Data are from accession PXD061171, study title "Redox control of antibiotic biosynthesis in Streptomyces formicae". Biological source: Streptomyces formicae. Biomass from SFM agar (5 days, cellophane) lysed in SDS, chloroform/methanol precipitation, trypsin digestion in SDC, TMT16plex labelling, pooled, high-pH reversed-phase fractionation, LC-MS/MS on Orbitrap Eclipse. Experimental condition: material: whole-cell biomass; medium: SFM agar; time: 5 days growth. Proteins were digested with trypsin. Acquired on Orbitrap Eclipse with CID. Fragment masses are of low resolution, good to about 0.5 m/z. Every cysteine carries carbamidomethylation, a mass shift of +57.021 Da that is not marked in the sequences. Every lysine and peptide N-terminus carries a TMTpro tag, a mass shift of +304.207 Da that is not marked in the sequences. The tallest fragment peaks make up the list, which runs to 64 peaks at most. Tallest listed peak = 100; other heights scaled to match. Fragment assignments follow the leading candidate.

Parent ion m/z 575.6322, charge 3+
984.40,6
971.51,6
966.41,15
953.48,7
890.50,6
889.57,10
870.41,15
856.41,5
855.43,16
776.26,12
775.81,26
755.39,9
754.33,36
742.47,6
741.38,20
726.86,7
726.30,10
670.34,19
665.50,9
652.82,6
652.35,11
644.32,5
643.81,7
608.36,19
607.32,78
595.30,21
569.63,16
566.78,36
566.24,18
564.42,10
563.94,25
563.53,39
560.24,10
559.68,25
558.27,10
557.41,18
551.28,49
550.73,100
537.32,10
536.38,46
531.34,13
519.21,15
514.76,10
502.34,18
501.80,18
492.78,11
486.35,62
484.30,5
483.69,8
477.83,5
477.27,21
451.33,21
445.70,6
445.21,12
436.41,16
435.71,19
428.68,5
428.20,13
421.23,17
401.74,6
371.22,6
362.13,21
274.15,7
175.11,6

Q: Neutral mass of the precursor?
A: 1723.875 Da, obtained as 3 × (m/z − 1.00728).

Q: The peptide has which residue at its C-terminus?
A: Arginine [R].

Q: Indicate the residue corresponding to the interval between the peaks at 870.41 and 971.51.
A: The gap is 101.10, which matches threonine (T), residue mass 101.05.

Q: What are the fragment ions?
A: y1 +R = 175.11; y2 +V = 274.15; y3 +F = 421.23; y4 +D = 536.38; y5 +A = 607.32; y6 +F = 754.33; y7 +T = 855.43; y7^2 = 428.20; y8 +E = 984.40; y8^2 = 492.78; b3 +YTT = 670.34; b4 +A = 741.38; b4^2 = 371.22; b5 +E = 870.41; b6 +T = 971.51; b6^2 = 486.35; b7^2 +F = 559.68; b8^2 +A = 595.30; b9^2 +D = 652.82; b10^2 +F = 726.30; b11^2 +V = 775.81; y8-18 = 966.41; y8-18^2 = 483.69; b3-18 = 652.35; b6-18 = 953.48; b6-18^2 = 477.27; b7-18^2 = 550.73; b9-18^2 = 643.81; y4-17 or y9-18^2 = 519.21; y4+i = 537.32; y5+i = 608.36; b4+i = 742.47; y6+i = 755.39; y7+i = 856.41

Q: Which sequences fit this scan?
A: YTTAETFADFVR (99%)

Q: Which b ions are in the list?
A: b3, b4, b5, b6, b7, b8, b9, b10 and b11.

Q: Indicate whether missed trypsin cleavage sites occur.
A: There are none.

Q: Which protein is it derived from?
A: Putative epimerase (KY5_4533, A0A291QCW8), residues 306 to 317.